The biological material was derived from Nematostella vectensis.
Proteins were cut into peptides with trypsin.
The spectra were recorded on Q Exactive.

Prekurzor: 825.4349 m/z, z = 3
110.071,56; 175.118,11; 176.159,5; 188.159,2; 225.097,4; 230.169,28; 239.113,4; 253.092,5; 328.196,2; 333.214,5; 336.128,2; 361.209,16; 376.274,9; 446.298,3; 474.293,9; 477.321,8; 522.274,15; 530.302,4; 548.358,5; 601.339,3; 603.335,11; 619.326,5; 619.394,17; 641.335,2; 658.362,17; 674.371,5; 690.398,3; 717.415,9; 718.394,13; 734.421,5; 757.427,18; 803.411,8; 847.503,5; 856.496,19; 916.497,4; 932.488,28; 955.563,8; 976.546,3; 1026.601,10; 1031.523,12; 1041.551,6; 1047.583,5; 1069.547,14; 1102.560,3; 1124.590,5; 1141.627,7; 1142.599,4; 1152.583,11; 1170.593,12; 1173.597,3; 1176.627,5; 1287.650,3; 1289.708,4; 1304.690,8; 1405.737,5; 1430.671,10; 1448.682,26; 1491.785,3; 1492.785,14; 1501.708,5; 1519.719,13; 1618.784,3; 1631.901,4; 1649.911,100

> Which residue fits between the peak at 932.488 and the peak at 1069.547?
gap=137.059; residue=histidine (H); residue mass=137.059

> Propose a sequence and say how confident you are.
{"(tmt)-EYPVVDHTYDAVVVGAGGAGLR": 0.99}

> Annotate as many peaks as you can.
175.118	y1 +R
530.302	y6
601.339	y7 +A
658.362	y8 +G
757.427	y9 +V
856.496	y10 +V
955.563	y11 +V
1026.601	y12 +A
1141.627	y13 +D
1304.690	y14 +Y
1405.737	y15 +T
522.274	b2 +(tmt)-EY
619.326	b3 +P
718.394	b4 +V
932.488	b6 +VD
1069.547	b7 +H
1170.593	b8 +T
1448.682	b10 +YD
1519.719	b11 +A
1618.784	b12 +V
328.196	y3-NH3
641.335	y8-NH3
1152.583	b8-H2O
1430.671	b10-H2O
1501.708	b11-H2O
690.398	a4
1041.551	a7
1142.599	a8
225.097	DH-CO internal
239.113	HT internal
253.092	DH internal
110.071	immonium H
230.169	whole tag

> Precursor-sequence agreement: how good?
m/z (calc) = 825.4341; error = +1.0 ppm.

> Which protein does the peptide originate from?
succinate dehydrogenase (NEMVEDRAFT_v1g113343, A7SCJ3), residues 28 to 49.